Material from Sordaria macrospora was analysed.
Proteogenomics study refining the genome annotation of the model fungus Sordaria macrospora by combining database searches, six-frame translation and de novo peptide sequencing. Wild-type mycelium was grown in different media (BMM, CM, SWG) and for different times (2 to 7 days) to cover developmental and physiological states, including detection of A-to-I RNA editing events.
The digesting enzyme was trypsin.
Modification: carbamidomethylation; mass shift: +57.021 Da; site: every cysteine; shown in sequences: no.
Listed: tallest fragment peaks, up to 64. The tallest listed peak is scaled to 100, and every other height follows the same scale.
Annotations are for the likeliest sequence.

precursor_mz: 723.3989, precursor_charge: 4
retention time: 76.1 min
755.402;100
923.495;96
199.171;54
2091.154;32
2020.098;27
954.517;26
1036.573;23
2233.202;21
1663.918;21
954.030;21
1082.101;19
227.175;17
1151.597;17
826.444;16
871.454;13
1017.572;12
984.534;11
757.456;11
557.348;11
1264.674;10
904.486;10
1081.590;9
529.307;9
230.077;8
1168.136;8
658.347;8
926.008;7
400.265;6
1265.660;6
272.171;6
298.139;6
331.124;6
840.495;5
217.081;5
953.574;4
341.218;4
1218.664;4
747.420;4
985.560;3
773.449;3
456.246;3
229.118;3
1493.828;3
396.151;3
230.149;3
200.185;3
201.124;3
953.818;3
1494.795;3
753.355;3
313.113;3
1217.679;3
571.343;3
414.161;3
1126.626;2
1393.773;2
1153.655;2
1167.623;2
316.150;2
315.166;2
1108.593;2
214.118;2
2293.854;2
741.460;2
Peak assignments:
272.171 → y2 +PR
400.265 → y3 +K
529.307 → y4 +E
755.402 → y6 +PE
826.444 → y7 +A
923.495 → y8 +P
1036.573 → y9 +L
1151.597 → y10 +D
1264.674 → y11 +L
1493.828 → y13 +TK
747.420 → y13^2
1663.918 → y15 +GI
954.030 → y17^2 +GW
2020.098 → y18 +L
2091.154 → y19 +A
1081.590 → y20^2 +A
1167.623 → y22^2 +TA
227.175 → b2 +LI
341.218 → b3 +N
456.246 → b4 +D
658.347 → b6 +TT
871.454 → b9 +AAA
984.534 → b10 +L
2233.202 → b22
1108.593 → b22-NH3^2
201.124 → internal-LD-CO
214.118 → internal-AAA
217.081 → internal-DT
229.118 → internal-LD
230.077 → internal-ND
230.149 → internal-TK
298.139 → internal-APE
313.113 → internal-NDT-H2O
315.166 → internal-TAAA
331.124 → internal-NDT
Peptide candidates: {"LINDTTAAALGWGITKLDLPAPEEKPR": "99%"}
Elemental formula: C130H212N34O40
Calculated monoisotopic mass: 2889.5600 Da
Error: +2.2 ppm
Intensity explained: 71%
Backbone bonds with an ion: 21 of 26
Protein match: Heat shock protein Hsp88 (SMACR_01721, A0A8S8ZYJ1)
Residues: 169-195
Taxon: Sordaria macrospora
Neutral mass: 2889.566 Da
Residues the ladder does not order: G11-W12, G13-I14, T15-K16, P26-R27